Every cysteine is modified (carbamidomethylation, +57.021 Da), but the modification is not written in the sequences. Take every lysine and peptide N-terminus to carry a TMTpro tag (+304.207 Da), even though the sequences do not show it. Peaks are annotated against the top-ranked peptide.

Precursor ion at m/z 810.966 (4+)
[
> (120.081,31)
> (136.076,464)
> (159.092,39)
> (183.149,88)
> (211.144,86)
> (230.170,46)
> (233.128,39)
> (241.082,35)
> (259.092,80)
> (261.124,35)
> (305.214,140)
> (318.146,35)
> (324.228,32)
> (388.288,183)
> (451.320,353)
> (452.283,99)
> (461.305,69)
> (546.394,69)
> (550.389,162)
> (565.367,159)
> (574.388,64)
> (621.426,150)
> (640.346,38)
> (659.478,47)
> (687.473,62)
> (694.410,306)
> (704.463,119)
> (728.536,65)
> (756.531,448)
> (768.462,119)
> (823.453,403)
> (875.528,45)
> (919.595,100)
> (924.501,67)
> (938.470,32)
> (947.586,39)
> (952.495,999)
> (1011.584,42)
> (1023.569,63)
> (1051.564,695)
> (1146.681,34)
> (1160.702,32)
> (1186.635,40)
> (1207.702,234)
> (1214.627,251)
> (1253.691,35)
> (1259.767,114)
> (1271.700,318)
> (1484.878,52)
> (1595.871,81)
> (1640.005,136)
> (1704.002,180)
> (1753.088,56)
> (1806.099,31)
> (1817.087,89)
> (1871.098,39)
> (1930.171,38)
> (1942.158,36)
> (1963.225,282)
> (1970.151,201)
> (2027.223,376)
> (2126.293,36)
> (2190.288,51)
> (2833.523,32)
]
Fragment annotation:
451.32: y1 +K
550.39: y2 +V
621.43: y3 +A
768.46: y4 +M[Oxidation]
1011.58: y7 +GSV
1271.70: y9 +PY
1704.00: y10 +K
1817.09: y11 +L
1930.17: y12 +L
2027.22: y13 +P
2190.29: y14 +Y
452.28: b1 +F
565.37: b2 +L
694.41: b3 +E
823.45: b4 +E
952.50: b5 +E
1051.56: b6 +V
1214.63: b7 +Y
1970.15: b11
704.46: y4-CH4SO
947.59: y7-CH4SO
1207.70: y9-CH4SO
1253.69: y9-H2O
1640.01: y10-CH4SO
1753.09: y11-CH4SO
1963.23: y13-CH4SO
2126.29: y14-CH4SO
924.50: a5
1023.57: a6
1186.64: a7
1942.16: a11
183.15: internal PL-CO
211.14: internal PL
233.13: internal YP-CO
241.08: internal EE-H2O
259.09: internal EE
261.12: internal YP
318.15: internal PYG
324.23: internal PLL
546.39: internal LK
659.48: internal LLK
756.53: internal PLLK
120.08: immonium F
136.08: immonium Y
305.21: whole tag
Sequence: FLEEEVYPLLKPYGSVM[Oxidation]AVK (confidence 0.99)
Modifications: oxidation on M17
Molecular formula: C134[13C]21H245N25[15N]6O40S
Backbone bonds with an ion: 16 of 19
From protein: Adenylosuccinate lyase (Adsl, A6HSY1)
Location: 460-479
Stretches of unproven order: P12-Y13, G14-V16

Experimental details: Derived from Rattus norvegicus. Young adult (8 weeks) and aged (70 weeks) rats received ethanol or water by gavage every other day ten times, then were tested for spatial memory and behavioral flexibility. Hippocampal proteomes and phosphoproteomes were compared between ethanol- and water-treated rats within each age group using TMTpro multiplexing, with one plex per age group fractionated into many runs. Recorded for this sample: material: hippocampus; time: aged (70 weeks old at start); tmt mix: ethanol gavage and water gavage rats; fraction: 12. Digestion: trypsin. Which instrument? Q Exactive HF.